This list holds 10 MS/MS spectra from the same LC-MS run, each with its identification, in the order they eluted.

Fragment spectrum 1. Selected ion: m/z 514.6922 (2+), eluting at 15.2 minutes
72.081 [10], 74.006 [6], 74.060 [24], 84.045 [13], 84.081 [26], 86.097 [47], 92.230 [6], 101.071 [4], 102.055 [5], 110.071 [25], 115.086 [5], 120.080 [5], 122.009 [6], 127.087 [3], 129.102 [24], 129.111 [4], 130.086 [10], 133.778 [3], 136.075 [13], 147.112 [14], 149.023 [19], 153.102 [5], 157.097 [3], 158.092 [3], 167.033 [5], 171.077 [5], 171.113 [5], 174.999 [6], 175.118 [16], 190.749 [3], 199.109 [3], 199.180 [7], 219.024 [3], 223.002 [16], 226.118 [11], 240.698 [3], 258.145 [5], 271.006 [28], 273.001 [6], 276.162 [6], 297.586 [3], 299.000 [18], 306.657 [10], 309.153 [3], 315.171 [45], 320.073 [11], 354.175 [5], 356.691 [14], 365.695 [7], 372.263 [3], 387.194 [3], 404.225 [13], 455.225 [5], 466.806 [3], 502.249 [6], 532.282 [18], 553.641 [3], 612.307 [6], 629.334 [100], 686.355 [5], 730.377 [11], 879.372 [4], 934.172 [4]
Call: C[+45.9877]C[+45.9877]TPQQTR
How sure: 90%
From protein: CCN family member 1 (CCN1, A0A8C0NHR9)
Annotation: 74.06 imm T, 84.05 imm Q-NH3, 101.07 imm Q, 122.01 a1, 158.09 y1-NH3, 171.11 int(TP-CO), 175.12 y1, 199.11 int(TP), 226.12 int(PQ), 271.01 a2, 276.16 y2, 299.00 b2, 306.66 y5-NH3²⁺, 315.17 y5²⁺, 354.18 int(PQQ), 356.69 y6-H2O²⁺, 365.70 y6²⁺, 387.19 y3-NH3, 404.23 y3, 455.23 int(TPQQ), 532.28 y4, 612.31 y5-NH3, 629.33 y5, 730.38 y6, 879.37 y7

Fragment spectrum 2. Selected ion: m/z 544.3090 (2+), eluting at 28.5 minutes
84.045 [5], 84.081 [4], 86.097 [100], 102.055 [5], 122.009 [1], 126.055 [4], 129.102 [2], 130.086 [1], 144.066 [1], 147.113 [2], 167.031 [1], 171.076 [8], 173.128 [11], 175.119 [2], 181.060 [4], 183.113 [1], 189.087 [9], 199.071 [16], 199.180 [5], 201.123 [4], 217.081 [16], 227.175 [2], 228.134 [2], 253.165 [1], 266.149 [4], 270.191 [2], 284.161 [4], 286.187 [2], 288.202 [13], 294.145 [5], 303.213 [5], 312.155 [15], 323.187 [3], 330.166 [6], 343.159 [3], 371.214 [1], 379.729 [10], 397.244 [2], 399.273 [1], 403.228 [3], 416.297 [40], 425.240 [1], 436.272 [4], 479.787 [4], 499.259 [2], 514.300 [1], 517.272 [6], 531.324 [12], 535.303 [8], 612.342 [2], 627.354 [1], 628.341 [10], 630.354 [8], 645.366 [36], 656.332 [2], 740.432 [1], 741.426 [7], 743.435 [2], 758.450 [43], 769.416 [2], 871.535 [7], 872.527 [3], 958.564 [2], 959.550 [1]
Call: ESILNDIRK
How sure: 99%
Molecular formula: C46H82N14O16
Intensity explained: 84%
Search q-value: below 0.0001
From protein: mitogen-activated protein kinase kinase kinase (MAP3K5, A0A8C0M897)
Annotation: 84.05 imm E-H2O, 84.08 imm K-NH3, 86.10 imm L/I, 102.06 a1, 129.10 y1-H2O, 130.09 y1-NH3, 147.11 y1, 173.13 int(SI-CO), 183.11 int(SI-H2O), 189.09 a2, 199.07 b2-H2O, 199.18 int(IL-CO), 201.12 int(SI), 217.08 b2, 227.18 int(IL), 228.13 int(LN), 270.19 int(IR), 286.19 y2-NH3, 303.21 y2, 312.16 b3-H2O, 323.19 y5²⁺, 330.17 b3, 343.16 int(LND), 371.21 y6-NH3²⁺, 379.73 y6²⁺, 399.27 y3-NH3, 416.30 y3, 425.24 b4-H2O, 436.27 y7²⁺, 479.79 y8²⁺, 499.26 int(NDIR), 514.30 y4-NH3, 531.32 y4, 535.30 precursor-H2O²⁺, 627.35 y5-H2O, 628.34 y5-NH3, 645.37 y5, 741.43 y6-NH3, 758.45 y6, 871.54 y7, 958.56 y8

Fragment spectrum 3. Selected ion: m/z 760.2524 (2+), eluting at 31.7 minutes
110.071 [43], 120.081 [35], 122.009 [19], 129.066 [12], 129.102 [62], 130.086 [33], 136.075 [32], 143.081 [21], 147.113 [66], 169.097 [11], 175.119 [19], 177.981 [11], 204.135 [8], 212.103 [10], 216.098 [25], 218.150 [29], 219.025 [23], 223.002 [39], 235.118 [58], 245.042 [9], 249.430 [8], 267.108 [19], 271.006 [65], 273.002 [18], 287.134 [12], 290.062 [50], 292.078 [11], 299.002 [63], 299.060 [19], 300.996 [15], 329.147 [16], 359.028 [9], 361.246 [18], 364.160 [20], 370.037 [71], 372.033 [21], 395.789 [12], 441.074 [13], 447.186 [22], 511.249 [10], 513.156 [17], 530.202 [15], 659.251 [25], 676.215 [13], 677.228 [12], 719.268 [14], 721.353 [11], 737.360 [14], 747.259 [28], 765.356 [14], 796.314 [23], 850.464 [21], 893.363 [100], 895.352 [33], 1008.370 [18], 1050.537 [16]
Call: C[+45.9877]C[+45.9877]AAADPHEC[+45.9877]YAK
How sure: 90%
From protein: Albumin (ALB, P02768)
Annotation: 110.07 imm H, 122.01 a1, 129.10 y1-H2O, 130.09 y1-NH3, 136.08 imm Y, 143.08 int(AA), 147.11 y1, 218.15 y2, 235.12 int(PH), 267.11 int(HE), 271.01 a2, 292.08 int(C[+45.9877]AA), 299.00 b2, 329.15 int(AAAD), 364.16 int(PHE), 370.04 b3, 441.07 b4, 447.19 y7²⁺, 513.16 int(PHEC[+45.9877]), 659.25 y5, 747.26 int(PHEC[+45.9877]YA), 796.31 y6, 893.36 y7

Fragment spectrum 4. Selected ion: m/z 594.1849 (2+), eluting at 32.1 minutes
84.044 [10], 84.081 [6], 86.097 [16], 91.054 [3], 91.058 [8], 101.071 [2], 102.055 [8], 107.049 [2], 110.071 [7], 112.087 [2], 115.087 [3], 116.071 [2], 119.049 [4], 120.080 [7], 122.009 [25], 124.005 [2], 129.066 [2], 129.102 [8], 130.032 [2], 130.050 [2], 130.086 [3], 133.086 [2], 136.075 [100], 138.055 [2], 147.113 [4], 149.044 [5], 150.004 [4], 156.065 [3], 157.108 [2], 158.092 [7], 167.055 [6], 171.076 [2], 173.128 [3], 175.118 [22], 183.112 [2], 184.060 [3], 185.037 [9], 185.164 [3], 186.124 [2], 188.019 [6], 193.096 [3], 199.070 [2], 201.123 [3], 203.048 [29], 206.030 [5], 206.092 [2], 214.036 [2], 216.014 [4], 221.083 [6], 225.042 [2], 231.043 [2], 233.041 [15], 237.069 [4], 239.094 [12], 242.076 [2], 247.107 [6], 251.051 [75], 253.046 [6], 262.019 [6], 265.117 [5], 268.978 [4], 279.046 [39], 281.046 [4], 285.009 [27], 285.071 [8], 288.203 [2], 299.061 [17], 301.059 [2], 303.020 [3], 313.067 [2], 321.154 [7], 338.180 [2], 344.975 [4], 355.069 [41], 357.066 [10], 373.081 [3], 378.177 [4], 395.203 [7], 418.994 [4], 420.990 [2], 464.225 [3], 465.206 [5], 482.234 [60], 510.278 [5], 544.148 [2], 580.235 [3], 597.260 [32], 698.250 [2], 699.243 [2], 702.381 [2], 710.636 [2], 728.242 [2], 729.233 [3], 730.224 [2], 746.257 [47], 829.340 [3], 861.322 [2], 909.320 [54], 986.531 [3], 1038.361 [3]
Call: C[+45.9877]EYC[+45.9877]DSGYR
How sure: 90%
Annotation: 84.04 imm E-H2O, 102.06 imm E, 112.09 imm R-NH3, 122.01 a1, 136.08 imm Y, 157.11 y1-H2O, 158.09 y1-NH3, 175.12 y1, 251.05 a2, 279.05 b2, 285.07 int(YC[+45.9877]-CO), 313.07 int(YC[+45.9877]), 321.15 y2-NH3, 338.18 y2, 378.18 y3-NH3, 395.20 y3, 464.23 y4-H2O, 465.21 y4-NH3, 482.23 y4, 580.24 y5-NH3, 597.26 y5, 728.24 y6-H2O, 729.23 y6-NH3, 746.26 y6, 909.32 y7, 1038.36 y8

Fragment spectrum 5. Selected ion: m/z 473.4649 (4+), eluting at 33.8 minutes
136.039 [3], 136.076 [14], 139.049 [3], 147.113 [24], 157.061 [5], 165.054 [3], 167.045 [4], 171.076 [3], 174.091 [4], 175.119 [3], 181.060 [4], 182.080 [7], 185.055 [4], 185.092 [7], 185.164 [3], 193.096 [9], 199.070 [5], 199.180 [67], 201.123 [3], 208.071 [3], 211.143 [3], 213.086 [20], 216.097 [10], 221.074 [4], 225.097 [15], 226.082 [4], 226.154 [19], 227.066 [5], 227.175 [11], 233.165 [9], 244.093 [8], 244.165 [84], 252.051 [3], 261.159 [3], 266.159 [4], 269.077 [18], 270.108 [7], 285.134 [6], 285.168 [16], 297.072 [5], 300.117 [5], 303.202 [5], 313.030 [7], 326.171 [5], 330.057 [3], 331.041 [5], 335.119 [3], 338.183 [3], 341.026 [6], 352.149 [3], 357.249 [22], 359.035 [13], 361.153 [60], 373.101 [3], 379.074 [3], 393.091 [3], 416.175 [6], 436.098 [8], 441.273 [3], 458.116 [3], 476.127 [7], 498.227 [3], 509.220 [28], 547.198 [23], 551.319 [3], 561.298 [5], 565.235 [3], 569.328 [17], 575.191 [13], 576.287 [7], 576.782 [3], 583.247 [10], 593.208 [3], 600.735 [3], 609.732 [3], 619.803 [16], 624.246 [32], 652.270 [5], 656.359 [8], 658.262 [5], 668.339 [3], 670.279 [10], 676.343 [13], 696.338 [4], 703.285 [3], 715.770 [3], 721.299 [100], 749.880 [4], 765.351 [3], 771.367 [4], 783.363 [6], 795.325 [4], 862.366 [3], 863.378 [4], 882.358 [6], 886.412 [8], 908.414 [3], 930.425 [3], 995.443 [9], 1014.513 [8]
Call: NEC[+45.9877]FLSHKDDSPDLPK
How sure: 90%
From protein: Albumin (ALB, P02769)
Annotation: 147.11 y1, 216.10 a2, 226.08 b2-H2O, 226.15 y2-H2O, 227.07 b2-NH3, 244.09 b2, 244.17 y2, 285.17 y5²⁺, 300.12 int(DSP), 326.17 int(PDL), 338.18 int(LSH), 357.25 y3, 393.09 b3, 551.32 y5-H2O, 569.33 y5, 576.29 y10²⁺, 609.73 b10-NH3²⁺, 619.80 y11²⁺, 656.36 y6, 676.34 y12²⁺, 749.88 y13²⁺, 886.41 y8, 1014.51 y9

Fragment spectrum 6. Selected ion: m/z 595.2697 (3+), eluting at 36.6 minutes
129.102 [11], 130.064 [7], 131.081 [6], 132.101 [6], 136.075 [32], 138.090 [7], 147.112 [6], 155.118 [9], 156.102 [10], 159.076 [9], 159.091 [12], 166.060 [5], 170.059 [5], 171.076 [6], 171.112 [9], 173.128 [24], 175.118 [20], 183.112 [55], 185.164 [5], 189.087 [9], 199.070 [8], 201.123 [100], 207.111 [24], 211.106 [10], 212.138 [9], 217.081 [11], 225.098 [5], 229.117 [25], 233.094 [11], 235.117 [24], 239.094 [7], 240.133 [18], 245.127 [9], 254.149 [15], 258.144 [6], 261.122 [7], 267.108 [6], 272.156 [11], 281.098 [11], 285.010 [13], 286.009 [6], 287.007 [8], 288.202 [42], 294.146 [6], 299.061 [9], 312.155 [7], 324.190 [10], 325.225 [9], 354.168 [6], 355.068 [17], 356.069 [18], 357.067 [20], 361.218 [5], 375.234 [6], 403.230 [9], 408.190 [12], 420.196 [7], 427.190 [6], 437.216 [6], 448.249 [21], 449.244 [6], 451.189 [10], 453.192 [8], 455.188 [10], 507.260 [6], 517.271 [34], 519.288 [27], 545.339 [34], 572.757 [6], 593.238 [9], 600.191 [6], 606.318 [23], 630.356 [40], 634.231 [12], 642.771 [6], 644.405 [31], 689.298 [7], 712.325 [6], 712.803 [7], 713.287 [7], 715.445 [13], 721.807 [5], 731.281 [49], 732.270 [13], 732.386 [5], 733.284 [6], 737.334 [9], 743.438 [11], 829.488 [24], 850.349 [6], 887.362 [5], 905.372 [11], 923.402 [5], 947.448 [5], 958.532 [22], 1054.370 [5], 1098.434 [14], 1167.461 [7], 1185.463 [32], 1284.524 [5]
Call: EVLGTVSTEHPHSEC[+45.9877]L
How sure: 90%
From protein: Golgin A3 (GOLGA3, A0A8C0PBI3)
Annotation: 132.10 y1, 201.12 a2, 211.11 b2-H2O, 229.12 b2, 240.13 int(GTV-H2O), 258.14 int(GTV), 281.10 y2, 324.19 b3-H2O, 451.19 int(PHSE), 455.19 int(STEH), 593.24 y10²⁺, 600.19 int(PHSEC[+45.9877]), 634.23 y5, 642.77 y11²⁺, 712.80 y13-H2O²⁺, 721.81 y13²⁺, 731.28 y6, 1098.43 y9, 1167.46 y10-H2O, 1185.46 y10, 1284.52 y11

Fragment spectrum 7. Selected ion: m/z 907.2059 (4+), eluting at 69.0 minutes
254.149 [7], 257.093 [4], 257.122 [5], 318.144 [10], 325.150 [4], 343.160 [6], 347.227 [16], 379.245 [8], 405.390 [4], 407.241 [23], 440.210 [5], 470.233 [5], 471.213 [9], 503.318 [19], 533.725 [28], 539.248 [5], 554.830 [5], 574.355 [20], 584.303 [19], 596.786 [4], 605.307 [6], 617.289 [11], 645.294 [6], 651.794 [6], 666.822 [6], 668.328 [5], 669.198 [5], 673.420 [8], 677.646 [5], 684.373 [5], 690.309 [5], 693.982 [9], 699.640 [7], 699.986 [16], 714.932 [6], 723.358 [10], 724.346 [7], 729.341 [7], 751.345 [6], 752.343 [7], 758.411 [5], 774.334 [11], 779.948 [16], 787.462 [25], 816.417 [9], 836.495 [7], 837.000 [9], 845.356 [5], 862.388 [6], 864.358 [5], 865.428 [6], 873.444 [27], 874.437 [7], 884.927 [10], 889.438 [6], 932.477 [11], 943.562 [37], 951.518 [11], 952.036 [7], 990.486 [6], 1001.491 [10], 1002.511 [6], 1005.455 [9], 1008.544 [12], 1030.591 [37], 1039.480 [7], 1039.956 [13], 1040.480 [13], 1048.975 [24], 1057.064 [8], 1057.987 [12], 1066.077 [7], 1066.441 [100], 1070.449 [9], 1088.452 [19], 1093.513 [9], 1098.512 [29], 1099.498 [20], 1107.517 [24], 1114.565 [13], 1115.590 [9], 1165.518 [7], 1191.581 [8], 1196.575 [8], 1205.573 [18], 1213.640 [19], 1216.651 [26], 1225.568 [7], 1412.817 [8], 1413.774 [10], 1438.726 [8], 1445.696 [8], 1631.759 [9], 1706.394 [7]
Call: LGVHPLSC[+45.9877]HGWVLGEHGDSSVPVWSGVNVAGVSLK
How sure: 90%
From protein: L-lactate dehydrogenase (LDHA, A0A8C0PCN9)
Annotation: 347.23 y3, 379.25 a4, 407.24 b4, 503.32 y5, 574.36 y6, 617.29 b11²⁺, 666.82 b12²⁺, 673.42 y7, 723.36 b13²⁺, 787.46 y8, 884.93 b16²⁺, 943.56 y10, 1005.46 b19-H2O²⁺, 1030.59 y11, 1048.98 b20-H2O²⁺, 1057.99 b20²⁺, 1098.51 b21-H2O²⁺, 1107.52 b21²⁺, 1196.58 b23-H2O²⁺, 1205.57 b23²⁺, 1216.65 y12, 1412.82 y14, 1445.70 b13, 1631.76 b15

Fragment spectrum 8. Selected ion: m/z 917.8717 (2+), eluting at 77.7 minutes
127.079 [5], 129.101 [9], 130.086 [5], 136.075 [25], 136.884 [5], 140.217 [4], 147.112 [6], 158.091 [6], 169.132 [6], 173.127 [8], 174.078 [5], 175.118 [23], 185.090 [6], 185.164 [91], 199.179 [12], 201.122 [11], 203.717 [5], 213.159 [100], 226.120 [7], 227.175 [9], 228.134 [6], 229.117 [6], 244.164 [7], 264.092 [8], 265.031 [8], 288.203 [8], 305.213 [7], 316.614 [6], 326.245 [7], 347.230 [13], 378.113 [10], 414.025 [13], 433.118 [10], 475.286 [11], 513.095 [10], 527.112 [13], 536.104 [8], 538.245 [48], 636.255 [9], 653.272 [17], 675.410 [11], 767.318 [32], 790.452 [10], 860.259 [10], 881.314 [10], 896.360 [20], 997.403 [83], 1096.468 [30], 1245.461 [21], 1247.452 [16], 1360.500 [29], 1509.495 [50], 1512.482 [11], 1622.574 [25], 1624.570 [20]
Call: VLLC[+45.9877]DC[+45.9877]VTENDC[+45.9877]TLR
How sure: 90%
Annotation: 158.09 y1-NH3, 173.13 int(VT-CO), 175.12 y1, 185.16 a2, 199.18 int(LL-CO), 201.12 int(VT), 213.16 b2, 227.18 int(LL), 265.03 int(C[+45.9877]D), 288.20 y2, 326.25 b3, 378.11 int(LC[+45.9877]D), 414.03 int(C[+45.9877]DC[+45.9877]), 513.10 int(C[+45.9877]DC[+45.9877]V), 527.11 int(LC[+45.9877]DC[+45.9877]), 538.25 y4, 636.26 y5-NH3, 653.27 y5, 767.32 y6, 896.36 y7, 997.40 y8, 1096.47 y9, 1245.46 y10, 1360.50 y11, 1509.50 y12, 1622.57 y13

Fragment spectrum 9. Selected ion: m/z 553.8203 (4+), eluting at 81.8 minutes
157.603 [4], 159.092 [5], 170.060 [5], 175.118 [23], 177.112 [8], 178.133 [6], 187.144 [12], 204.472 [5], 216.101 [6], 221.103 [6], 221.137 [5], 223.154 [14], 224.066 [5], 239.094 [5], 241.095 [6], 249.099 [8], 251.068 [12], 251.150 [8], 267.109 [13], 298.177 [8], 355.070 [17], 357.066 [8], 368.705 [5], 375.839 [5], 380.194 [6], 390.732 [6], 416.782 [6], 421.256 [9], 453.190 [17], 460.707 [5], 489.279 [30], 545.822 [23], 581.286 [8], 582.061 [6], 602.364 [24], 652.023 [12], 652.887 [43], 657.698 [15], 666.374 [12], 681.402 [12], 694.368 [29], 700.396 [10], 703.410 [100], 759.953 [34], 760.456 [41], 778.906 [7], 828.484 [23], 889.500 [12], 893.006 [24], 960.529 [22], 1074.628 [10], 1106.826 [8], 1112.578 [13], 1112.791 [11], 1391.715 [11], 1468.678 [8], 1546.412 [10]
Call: LKWEHITTLIASLREFVR
How sure: 99%
Molecular formula: C103H166N28O26
Intensity explained: 67%
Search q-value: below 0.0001
From protein: mitogen-activated protein kinase kinase kinase (MAP3K5, A0A8C0M897)
Annotation: 159.09 imm W, 175.12 y1, 223.15 int(HI-CO), 249.10 int(EH-H2O), 251.15 int(HI), 267.11 int(EH), 380.19 int(EHI), 421.26 y3, 453.19 int(WEH), 489.28 y8²⁺, 545.82 y9²⁺, 581.29 int(KWEH), 602.36 y10²⁺, 652.89 y11²⁺, 657.70 y16³⁺, 666.37 a5, 694.37 b5, 700.40 y17³⁺, 703.41 y12²⁺, 759.95 y13²⁺, 760.46 y13²⁺ M+1, 828.48 y14²⁺, 893.01 y15²⁺, 960.53 y8-NH3

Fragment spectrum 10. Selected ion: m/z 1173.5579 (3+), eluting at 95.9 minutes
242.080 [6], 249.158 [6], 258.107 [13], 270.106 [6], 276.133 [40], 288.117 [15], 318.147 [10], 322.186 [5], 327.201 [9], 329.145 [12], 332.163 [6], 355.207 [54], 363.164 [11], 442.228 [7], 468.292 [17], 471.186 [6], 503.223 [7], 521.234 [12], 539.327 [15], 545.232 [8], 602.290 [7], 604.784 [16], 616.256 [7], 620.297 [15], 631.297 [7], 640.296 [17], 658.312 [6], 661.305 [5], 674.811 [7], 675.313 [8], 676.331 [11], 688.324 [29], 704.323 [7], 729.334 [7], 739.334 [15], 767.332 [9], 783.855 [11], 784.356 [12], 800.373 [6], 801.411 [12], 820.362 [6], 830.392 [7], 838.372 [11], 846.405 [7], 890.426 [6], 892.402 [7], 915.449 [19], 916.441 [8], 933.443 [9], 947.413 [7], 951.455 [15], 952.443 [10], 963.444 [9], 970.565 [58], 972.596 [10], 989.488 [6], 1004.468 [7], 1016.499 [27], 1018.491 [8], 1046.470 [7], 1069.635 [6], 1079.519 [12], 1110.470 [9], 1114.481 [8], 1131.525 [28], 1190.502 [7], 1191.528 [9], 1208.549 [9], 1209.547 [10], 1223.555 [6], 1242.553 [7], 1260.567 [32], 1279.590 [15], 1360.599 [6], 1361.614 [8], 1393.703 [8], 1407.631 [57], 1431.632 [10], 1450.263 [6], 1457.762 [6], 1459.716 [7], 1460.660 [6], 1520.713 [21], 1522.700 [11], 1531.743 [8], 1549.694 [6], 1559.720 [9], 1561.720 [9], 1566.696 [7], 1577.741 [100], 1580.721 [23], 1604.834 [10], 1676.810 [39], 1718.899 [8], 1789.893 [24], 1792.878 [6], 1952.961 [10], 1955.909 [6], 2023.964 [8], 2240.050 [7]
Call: FQSSAVM[+15.9949]ALQEASEAYLVGLFEDTNLC[+45.9877]AIHAK
How sure: 90%
From protein: Histone H3 (H3C13, A0A8C0QMM4)
Annotation: 258.11 int(QE), 270.11 int(EAS-H2O), 276.13 b2, 288.12 int(EAS), 318.15 int(AVM[+15.9949]), 322.19 int(AIH), 329.15 int(QEA), 332.16 int(M[+15.9949]AL), 355.21 y3, 363.16 b3, 442.23 int(ALQE), 468.29 y4, 503.22 b5-H2O, 521.23 b5, 539.33 y5, 602.29 b6-H2O, 620.30 b6, 688.32 y6, 704.32 y12²⁺, 767.33 b7, 801.41 y7, 820.36 b8-H2O, 830.39 y15-NH3²⁺, 838.37 b8, 915.45 y8, 933.44 b9-H2O, 951.46 b9, 1016.50 y9, 1079.52 b10, 1114.48 y10-NH3, 1131.53 y10, 1191.53 b11-NH3, 1208.55 b11, 1209.55 b11 M+1, 1242.55 y11-H2O, 1260.57 y11, 1279.59 b12, 1407.63 y12, 1520.71 y13, 1549.69 b15-NH3, 1559.72 y14-H2O, 1566.70 b15, 1577.74 y14, 1676.81 y15, 1789.89 y16, 1952.96 y17, 2023.96 y18, 2240.05 y20
Probable co-eluting peptide: NIVQYLGSFSENGFIKIFMEQVPGGSLSALLR [z=3] - 327.20 b3, 970.57 y10, 1069.64 y11, 1457.76 y14, 1604.83 y15

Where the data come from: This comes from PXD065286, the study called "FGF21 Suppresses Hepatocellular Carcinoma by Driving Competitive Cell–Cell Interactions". Organism of origin: Canis lupus familiaris. MDCK cells with Tet-induced Scrib shRNA, biotin-switch assay, S-nitrosylated cysteines labelled with iodoTMT, anti-FLAG immunoprecipitation of ASK1, tryptic digestion, LC-MS/MS on Q Exactive. Experimental condition: strain: MDCK; material: cells; genotype: FLAG-tagged ASK1 stable expression with tetracycline-inducible Scrib shRNA; extract: biotin switch, anti-FLAG immunoprecipitation of ASK1, trypsin digest. Proteolysis: trypsin. These spectra were measured on Q Exactive.